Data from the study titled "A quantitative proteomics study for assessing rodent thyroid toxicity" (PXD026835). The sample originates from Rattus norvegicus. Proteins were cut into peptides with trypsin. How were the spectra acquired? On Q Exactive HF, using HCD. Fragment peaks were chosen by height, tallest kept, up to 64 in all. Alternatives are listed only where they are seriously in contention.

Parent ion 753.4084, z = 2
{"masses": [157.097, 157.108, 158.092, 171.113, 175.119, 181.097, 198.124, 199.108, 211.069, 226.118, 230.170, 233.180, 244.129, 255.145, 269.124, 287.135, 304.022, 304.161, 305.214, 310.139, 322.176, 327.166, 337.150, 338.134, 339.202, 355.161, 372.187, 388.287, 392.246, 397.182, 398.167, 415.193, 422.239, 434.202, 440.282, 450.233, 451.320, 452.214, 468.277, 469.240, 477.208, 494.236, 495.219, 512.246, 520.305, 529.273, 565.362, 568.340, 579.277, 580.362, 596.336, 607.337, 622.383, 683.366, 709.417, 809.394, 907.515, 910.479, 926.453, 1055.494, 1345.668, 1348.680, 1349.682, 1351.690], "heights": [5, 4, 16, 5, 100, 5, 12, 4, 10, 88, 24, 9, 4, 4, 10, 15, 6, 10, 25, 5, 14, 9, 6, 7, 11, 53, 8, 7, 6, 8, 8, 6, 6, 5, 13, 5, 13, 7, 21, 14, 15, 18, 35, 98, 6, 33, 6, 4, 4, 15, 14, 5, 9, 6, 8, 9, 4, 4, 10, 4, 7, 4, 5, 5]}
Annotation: 451.320 y1 +K[TMTpro], 580.362 y2 +E, 910.479 y5 +SQD, 468.277 b1 +[TMTpro]-Y, 596.336 b2 +Q, 683.366 b3 +S, 926.453 b5 +QD, 1055.494 b6 +E, 440.282 a1, 568.340 a2, 305.214 cleaved tag
Peptide candidates:
1. [TMTpro]-YQSQDEK[TMTpro]	0.90
Modified residues: a TMTpro tag on the N-terminus and a TMTpro tag on K7
Chemical formula: C53[13C]14H106N12[15N]4O22
Theoretical neutral mass: 1504.8019 Da
Mass error: +0.3 ppm
Bonds covered: 5 of 6
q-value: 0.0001
Protein's organism: Rattus norvegicus
Observed mass: 1504.802 Da
Residues the ladder does not order: Q4-D5
Likely interfering peptide: [TMTpro]-SQSSDTEQPSPTSGGGK[TMTpro], charge 3, m/z 753.39; its peaks: 520.305 b2, 565.362 y3, 607.337 b3, 622.383 y4, 709.417 y5, 809.394 b5, 907.515 y7